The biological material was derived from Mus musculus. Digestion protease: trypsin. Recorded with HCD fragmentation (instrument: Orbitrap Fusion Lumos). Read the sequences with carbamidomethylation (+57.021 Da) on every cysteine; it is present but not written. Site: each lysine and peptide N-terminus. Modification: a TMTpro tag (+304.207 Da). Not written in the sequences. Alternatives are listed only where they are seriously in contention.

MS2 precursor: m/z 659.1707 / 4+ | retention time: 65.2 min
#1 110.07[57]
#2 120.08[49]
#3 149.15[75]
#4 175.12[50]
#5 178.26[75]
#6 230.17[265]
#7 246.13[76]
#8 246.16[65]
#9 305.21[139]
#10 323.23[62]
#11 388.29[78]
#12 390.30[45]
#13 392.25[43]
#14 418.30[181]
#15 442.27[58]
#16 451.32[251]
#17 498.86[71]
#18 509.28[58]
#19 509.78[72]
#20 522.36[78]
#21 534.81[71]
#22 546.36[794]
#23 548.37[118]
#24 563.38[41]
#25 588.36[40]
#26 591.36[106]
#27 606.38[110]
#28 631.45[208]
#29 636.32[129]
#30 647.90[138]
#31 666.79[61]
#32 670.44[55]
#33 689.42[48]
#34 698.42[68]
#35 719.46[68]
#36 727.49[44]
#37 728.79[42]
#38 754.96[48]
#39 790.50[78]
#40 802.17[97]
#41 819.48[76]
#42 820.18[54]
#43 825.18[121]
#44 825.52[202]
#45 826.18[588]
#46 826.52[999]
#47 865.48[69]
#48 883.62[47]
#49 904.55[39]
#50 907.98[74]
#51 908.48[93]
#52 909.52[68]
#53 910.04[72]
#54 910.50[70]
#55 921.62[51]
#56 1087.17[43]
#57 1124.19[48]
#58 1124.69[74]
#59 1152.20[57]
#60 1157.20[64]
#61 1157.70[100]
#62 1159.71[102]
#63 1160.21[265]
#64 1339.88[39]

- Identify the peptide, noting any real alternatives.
  SEDKILTIEIKK (0.99)

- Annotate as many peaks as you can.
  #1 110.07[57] none
#2 120.08[49] none
#3 149.15[75] none
#4 175.12[50] none
#5 178.26[75] none
#6 230.17[265] none
#7 246.13[76] none
#8 246.16[65] none
#9 305.21[139] intact tag
#10 323.23[62] none
#11 388.29[78] none
#12 390.30[45] none
#13 392.25[43] b1
#14 418.30[181] none
#15 442.27[58] none
#16 451.32[251] y1
#17 498.86[71] y3(2+)
#18 509.28[58] none
#19 509.78[72] none
#20 522.36[78] none
#21 534.81[71] b4(2+)
#22 546.36[794] none
#23 548.37[118] none
#24 563.38[41] y4(2+)
#25 588.36[40] none
#26 591.36[106] b5(2+)
#27 606.38[110] none
#28 631.45[208] none
#29 636.32[129] b3
#30 647.90[138] b6(2+)
#31 666.79[61] y9(3+)
#32 670.44[55] y6(2+)
#33 689.42[48] b7-18(2+)
#34 698.42[68] b7(2+)
#35 719.46[68] none
#36 727.49[44] none
#37 728.79[42] none
#38 754.96[48] b8(2+)
#39 790.50[78] none
#40 802.17[97] none
#41 819.48[76] b9(2+)
#42 820.18[54] none
#43 825.18[121] none
#44 825.52[202] none
#45 826.18[588] none
#46 826.52[999] none
#47 865.48[69] none
#48 883.62[47] y2
#49 904.55[39] none
#50 907.98[74] none
#51 908.48[93] none
#52 909.52[68] none
#53 910.04[72] none
#54 910.50[70] none
#55 921.62[51] none
#56 1087.17[43] none
#57 1124.19[48] none
#58 1124.69[74] none
#59 1152.20[57] none
#60 1157.20[64] none
#61 1157.70[100] none
#62 1159.71[102] none
#63 1160.21[265] none
#64 1339.88[39] y6

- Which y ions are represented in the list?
  y1, y2, y3, y4, y6 and y9.

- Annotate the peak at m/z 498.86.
  Ion y3(2+) is the peak at m/z 498.86: the last 3 residues (IKK), charge 2+.